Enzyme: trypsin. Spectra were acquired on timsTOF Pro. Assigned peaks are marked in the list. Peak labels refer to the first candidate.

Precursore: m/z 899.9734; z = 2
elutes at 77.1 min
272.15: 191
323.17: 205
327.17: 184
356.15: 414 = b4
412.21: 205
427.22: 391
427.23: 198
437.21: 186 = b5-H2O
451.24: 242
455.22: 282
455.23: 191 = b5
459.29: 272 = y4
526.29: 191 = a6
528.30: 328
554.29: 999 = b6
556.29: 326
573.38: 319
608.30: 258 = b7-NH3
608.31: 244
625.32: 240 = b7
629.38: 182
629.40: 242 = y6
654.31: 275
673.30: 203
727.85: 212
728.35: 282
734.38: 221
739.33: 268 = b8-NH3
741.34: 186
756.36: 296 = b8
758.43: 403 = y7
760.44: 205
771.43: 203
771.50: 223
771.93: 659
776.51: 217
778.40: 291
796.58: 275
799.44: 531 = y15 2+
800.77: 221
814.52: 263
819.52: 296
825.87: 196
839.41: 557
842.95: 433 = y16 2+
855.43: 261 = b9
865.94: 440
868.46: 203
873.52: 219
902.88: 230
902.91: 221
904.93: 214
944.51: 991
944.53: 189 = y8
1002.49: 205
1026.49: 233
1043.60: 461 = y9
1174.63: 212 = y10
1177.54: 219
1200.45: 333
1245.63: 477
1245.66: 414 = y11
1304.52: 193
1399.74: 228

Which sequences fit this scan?
NSGPVVAMVWEGLNVVK
Confidence: very high, 99%
Alternatives: none in contention